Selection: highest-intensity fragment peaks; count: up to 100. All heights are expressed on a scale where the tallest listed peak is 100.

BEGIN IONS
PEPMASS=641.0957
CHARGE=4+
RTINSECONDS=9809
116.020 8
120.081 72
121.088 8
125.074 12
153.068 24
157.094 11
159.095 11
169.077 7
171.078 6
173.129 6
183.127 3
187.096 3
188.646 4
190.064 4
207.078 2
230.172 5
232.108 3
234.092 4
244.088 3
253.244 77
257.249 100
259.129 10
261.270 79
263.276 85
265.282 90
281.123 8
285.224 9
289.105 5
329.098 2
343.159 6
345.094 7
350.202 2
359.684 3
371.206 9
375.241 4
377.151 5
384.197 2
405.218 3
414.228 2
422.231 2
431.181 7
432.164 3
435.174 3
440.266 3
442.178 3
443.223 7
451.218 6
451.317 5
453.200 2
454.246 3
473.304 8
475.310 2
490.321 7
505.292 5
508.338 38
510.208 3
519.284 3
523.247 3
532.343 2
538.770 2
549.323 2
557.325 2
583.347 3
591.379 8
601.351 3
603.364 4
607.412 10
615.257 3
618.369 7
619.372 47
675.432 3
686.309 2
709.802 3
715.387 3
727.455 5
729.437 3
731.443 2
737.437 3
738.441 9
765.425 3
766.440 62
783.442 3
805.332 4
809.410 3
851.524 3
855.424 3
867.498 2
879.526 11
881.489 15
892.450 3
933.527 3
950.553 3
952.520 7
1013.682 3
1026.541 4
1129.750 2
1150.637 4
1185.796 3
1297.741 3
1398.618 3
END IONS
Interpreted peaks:
- 451.317: y1
- 508.338: y2
- 607.412: y3
- 881.489: y5
- 952.520: y6
- 619.372: b3
- 766.440: b4
- 879.526: b5
- 1150.637: b8
- 473.304: b2-H2O
- 601.351: b3-H2O
- 591.379: a3
- 738.441: a4
- 851.524: a5
- 120.081: imm. F
Best candidate: [TMTpro]-VSQFLVDGVC[Carbamidomethyl]TVANC[Carbamidomethyl]VGK[TMTpro], probability 99%
Modified residues: a TMTpro tag on the N-terminus, carbamidomethylation on C10, carbamidomethylation on C15 and a TMTpro tag on K18; Calculated monoisotopic mass: 2560.3639 Da; Matched intensity: 28%; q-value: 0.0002

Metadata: Material from Cricetulus griseus was analysed. Enzymatic digestion was performed using trypsin. Note that the instrument was timsTOF Pro.